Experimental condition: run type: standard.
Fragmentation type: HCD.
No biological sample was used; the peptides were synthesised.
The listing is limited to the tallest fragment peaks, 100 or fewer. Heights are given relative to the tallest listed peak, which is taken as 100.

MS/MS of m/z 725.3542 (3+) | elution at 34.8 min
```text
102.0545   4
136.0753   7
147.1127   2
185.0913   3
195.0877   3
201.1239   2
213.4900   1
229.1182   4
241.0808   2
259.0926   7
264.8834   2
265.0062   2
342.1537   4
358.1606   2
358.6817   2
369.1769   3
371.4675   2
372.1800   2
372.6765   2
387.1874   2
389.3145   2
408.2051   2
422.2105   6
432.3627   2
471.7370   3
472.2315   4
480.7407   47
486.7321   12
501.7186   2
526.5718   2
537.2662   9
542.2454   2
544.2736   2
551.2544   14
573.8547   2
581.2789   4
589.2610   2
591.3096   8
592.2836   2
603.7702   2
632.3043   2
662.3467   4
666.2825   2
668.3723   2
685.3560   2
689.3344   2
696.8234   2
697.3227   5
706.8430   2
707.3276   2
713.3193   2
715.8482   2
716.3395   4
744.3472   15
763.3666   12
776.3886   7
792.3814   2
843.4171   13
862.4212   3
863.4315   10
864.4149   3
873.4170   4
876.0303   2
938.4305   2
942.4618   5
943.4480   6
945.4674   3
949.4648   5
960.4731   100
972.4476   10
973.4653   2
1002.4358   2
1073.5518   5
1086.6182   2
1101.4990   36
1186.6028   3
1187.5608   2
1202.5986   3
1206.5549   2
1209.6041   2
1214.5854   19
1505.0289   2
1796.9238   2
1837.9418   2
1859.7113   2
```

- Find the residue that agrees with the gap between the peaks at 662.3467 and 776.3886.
  A gap of 114.0419 fits asparagine (N), residue mass 114.0429.

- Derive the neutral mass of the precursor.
  With 1.00728 as the proton mass, (m/z − 1.00728) × 3 = 2173.041 Da.

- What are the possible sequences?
  - GHFPAAYVEELPSNAGNTATK: 99%

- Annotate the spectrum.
  imm. E 102.0545 | imm. Y 136.0753 | y1 147.1127 | internal PS 185.0913 | b2 195.0877 | internal VE-CO 201.1239 | internal VE 229.1182 | internal EE-H2O 241.0808 | internal EE 259.0926 | b3 342.1537 | internal VEE 358.1606 | b7++ 372.6765 | b8++ 422.2105 | y10-H2O++ 471.7370 | y10-NH3++ 472.2315 | y10++ 480.7407 | b9++ 486.7321 | b10-H2O++ 542.2454 | b10++ 551.2544 | b6 581.2789 | y6 591.3096 | y7 662.3467 | b7 744.3472 | y8 776.3886 | b15++ 792.3814 | b8 843.4171 | y10-H2O 942.4618 | y10-NH3 943.4480 | y10 960.4731 | b9 972.4476 | y11 1073.5518 | b10 1101.4990 | y12 1202.5986 | b11 1214.5854

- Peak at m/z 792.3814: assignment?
  That's b15++ at m/z 792.3814, in other words the first 15 residues (GHFPAAYVEELPSNA), charge 2+.

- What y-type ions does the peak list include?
  y1, y6, y7, y8, y10, y11 and y12.